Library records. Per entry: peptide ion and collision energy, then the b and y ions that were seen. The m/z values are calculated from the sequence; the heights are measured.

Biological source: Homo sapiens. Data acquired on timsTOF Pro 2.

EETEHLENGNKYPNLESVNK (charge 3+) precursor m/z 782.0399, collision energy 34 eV
[532.275,100] [y9 2+] [626.242,48] [b5] [641.289,76] [b11 2+] [722.821,66] [b12 2+] [739.326,55] [b6] [900.479,76] [y8] [1281.571,74] [b11]

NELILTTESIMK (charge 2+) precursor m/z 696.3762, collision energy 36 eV
[244.093,73] [b2] [357.177,59] [b3] [470.261,76] [b4] [478.269,45] [y4] [607.312,57] [y5] [708.360,10] [y6] [809.407,32] [y7] [914.483,24] [b8] [922.491,100] [y8] [1001.515,76] [b9]
[1035.575,75] [y9] [1148.660,31] [y10]

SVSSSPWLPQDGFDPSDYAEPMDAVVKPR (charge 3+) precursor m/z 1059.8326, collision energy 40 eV
[598.404,51] [y5] [669.441,40] [y6] [731.336,63] [b7] [997.470,46] [y18 2+] [1141.603,23] [y10] [1167.539,100] [y21 2+] [1365.647,45] [y24 2+]

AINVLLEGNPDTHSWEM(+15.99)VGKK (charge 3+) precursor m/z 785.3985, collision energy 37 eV
[299.171,59] [b3] [398.240,55] [b4] [511.324,64] [b5] [578.333,100] [y5] [753.451,45] [b7] [801.372,62] [y14 2+] [865.894,44] [y15 2+] [893.455,52] [y7] [922.436,79] [y16 2+] [978.978,14] [y17 2+]
[980.487,30] [y8] [1085.533,38] [y19 2+] [1117.546,41] [y9] [1218.594,30] [y10] [1430.673,53] [y12]

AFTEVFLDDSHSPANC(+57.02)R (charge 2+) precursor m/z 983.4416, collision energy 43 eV
[449.193,100] [y3] [548.271,66] [b5] [617.282,73] [y5] [704.314,49] [y6] [841.373,46] [y7] [1043.432,59] [y9] [1158.459,40] [y10]

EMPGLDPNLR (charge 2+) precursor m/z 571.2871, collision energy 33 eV
[402.246,73] [y3] [499.299,77] [y4] [614.326,100] [y5] [727.410,42] [y6] [740.328,73] [b7] [784.431,66] [y7] [881.484,50] [y8]

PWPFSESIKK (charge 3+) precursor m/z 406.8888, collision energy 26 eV
[275.208,54] [y2] [346.203,100] [y6 2+] [381.192,60] [b3] [468.263,69] [y8 2+] [475.324,48] [y4] [528.261,67] [b4] [604.366,27] [y5] [615.293,53] [b5] [691.398,53] [y6] [838.467,65] [y7]
[935.520,45] [y8]

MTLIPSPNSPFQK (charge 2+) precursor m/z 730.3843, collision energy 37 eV
[233.095,34] [b2] [275.171,21] [y2] [346.180,57] [b3] [459.264,25] [b4] [519.293,15] [y4] [643.348,18] [b6] [720.367,26] [y6] [740.401,31] [b7] [817.420,30] [y7] [904.452,21] [y8]
[1001.505,100] [y9] [1114.589,20] [y10] [1227.673,20] [y11]

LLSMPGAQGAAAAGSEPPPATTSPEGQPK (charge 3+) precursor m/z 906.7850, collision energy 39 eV
[605.309,72] [y12 2+] [653.836,100] [y13 2+] [655.341,67] [y6] [718.357,42] [y14 2+] [843.421,5] [y8] [855.439,32] [b9] [926.476,28] [b10] [944.468,40] [y9] [1209.611,22] [y12] [1246.590,36] [y27 2+]
[1283.641,42] [b15]

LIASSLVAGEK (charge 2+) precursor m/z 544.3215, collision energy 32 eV
[227.175,14] [b2] [298.213,22] [b3] [333.177,33] [y3] [404.214,19] [y4] [472.277,19] [b5] [503.282,23] [y5] [585.361,5] [b6] [616.366,14] [y6] [703.398,21] [y7] [790.430,57] [y8]
[861.468,100] [y9] [974.552,15] [y10]

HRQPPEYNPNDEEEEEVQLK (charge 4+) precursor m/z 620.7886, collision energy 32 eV
[388.255,37] [y3] [422.226,48] [b3] [454.722,33] [b7 2+] [502.251,19] [y8 2+] [511.744,100] [b8 2+] [616.366,29] [y5] [617.292,10] [b10 2+] [674.805,46] [b11 2+] [739.326,53] [b12 2+] [745.374,27] [b6]
[745.409,61] [y6] [868.369,41] [b14 2+] [868.386,26] [y14 2+] [874.452,35] [y7] [908.437,23] [b7] [1022.480,63] [b8]